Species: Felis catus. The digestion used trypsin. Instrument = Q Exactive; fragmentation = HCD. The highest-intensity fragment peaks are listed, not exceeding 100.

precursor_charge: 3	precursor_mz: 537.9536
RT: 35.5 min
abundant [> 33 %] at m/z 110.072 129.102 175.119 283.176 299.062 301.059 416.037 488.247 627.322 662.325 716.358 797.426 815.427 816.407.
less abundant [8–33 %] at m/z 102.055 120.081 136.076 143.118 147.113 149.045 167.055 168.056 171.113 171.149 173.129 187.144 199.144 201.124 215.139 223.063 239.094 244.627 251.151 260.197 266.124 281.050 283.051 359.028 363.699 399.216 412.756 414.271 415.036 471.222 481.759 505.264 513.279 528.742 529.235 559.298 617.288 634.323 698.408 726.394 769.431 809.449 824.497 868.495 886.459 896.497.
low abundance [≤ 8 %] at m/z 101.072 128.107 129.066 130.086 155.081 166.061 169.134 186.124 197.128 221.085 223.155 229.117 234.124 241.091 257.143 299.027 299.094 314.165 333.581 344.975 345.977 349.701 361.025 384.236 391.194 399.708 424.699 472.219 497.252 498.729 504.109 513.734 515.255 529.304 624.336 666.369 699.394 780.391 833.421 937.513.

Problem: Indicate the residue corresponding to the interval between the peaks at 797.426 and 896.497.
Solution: The match is valine (V): gap 99.071, residue mass 99.068.

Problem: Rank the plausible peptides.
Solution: RVGAENVAVVEPSER
Probability correct: 0.99

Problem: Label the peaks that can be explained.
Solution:
175.12	y_1
391.19	y_3
488.25	y_4
244.63	y_4++
617.29	y_5
716.36	y_6
815.43	y_7
886.46	y_8
384.24	b_4
513.28	b_5
257.14	b_5++
627.32	b_6
314.17	b_6++
726.39	b_7
363.70	b_7++
797.43	b_8
399.22	b_8++
896.50	b_9
471.22	y_4-NH3
399.71	y_7-NH3++
120.08	b_2-NH3++
769.43	a_8
868.50	a_9
102.06	imm E

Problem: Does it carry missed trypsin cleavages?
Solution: 1; cleavage was missed after R1.